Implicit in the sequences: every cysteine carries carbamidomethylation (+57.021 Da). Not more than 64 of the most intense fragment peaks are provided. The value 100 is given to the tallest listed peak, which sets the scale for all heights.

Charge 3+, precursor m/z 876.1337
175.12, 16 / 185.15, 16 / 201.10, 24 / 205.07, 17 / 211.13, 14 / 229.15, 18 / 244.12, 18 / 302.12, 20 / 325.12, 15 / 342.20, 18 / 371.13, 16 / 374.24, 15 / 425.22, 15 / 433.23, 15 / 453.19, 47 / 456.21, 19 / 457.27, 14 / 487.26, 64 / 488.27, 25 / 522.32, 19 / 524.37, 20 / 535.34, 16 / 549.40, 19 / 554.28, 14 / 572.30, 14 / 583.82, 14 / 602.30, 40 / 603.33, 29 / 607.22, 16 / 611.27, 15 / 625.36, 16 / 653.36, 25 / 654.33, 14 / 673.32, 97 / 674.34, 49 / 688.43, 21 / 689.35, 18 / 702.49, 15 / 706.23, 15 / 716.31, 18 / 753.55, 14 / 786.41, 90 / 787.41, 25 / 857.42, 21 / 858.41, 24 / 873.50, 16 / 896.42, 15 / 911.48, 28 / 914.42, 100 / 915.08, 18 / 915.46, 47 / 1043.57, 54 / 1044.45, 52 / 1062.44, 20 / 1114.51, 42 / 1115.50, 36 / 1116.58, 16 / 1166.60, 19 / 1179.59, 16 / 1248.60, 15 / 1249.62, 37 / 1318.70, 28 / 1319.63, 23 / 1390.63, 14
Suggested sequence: VTPLLESLAGGGAAAGFAEGAIADLQAR - high
Modified residues: none | Molecular formula: C115H188N32O38 | Precursor mass error: +1.2 ppm | Share of listed intensity explained: 52% | Bonds covered: 15 of 27 | Source protein: von Willebrand factor, type A (Tery_3147, Q10ZP7) | Neutral mass: 2625.379 Da | Residues the ladder does not order: V1-T2, P3-L5, S7-A13, G16-F17, Q26-A27
Ions assigned: y_1 at 175.12, b_2 at 201.10, y_4^2 at 244.12, y_3 at 374.24, y_4 at 487.26, y_4 M+1 at 488.27, y_10^2 at 522.32, b_5 at 524.37, y_5 at 602.30, a_6 at 625.36, b_6 at 653.36, y_6 at 673.32, y_6 M+1 at 674.34, y_7 at 786.41, y_7 M+1 at 787.41, y_8 at 857.42, y_9 at 914.42, y_10 at 1043.57, y_11 at 1114.51, y_11 M+1 at 1115.50, b_13 at 1166.60, y_13 at 1318.70, y_13 M+1 at 1319.63

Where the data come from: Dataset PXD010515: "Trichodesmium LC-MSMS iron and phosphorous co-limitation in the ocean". This one is from Trichodesmium erythraeum IMS101. Conditions of this sample: strain: IMS101. Protein cleavage by trypsin. Instrument of acquisition: Orbitrap Fusion. MS2 resolution: low (0.5 m/z tolerance).